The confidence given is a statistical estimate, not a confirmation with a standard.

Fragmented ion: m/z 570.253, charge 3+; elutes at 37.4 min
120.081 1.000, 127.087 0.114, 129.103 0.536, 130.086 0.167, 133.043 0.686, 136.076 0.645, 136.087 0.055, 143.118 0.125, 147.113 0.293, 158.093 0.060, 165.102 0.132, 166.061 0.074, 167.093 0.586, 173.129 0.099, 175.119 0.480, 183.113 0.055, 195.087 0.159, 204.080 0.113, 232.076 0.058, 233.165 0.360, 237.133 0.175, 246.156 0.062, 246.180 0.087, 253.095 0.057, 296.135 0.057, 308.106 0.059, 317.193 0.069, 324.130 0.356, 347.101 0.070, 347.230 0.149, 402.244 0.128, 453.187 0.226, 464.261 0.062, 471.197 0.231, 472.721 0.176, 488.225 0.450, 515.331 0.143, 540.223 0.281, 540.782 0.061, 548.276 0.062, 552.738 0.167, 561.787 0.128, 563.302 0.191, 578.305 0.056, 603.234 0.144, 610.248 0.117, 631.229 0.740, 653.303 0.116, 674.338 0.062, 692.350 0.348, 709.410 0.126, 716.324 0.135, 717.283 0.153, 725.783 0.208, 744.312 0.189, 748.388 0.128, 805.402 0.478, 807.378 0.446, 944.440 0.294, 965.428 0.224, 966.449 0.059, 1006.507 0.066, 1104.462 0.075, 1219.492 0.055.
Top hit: H[+57.0215]EFC[+57.0215]LC[+57.0215]GGQSETVK
Chance of being right: 70%
Competing matches: [+57.0215]-HEFC[+57.0215]LC[+57.0215]GGQSETVK (confidence 20%)
The site of the modification is ambiguous.
Marked peaks (top candidate):
120.081  immonium F
129.103  y1-H2O
130.086  y1-NH3
133.043  immonium C(cam)
147.113  y1
167.093  a1
246.180  y2
296.135  a2
324.130  b2
347.230  y3
453.187  b3-H2O
471.197  b3
563.302  y5
603.234  a4
631.229  b4
674.338  y6-NH3
744.312  b5
748.388  y7
805.402  y8
965.428  y9

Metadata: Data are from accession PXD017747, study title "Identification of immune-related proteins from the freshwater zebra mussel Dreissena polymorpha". Derived from Dreissena polymorpha. The study looks for immune proteins of the zebra mussel Dreissena polymorpha by exposing pooled hemolymph ex vivo for 4 h to the protozoan Cryptosporidium parvum or to RNA poly I:C (a virus mimic), against unexposed controls. Hemocytes and plasma were analysed separately by label-free shotgun proteomics, with five replicates per condition and compartment. Digestion protease: trypsin. The instrument was Q Exactive HF.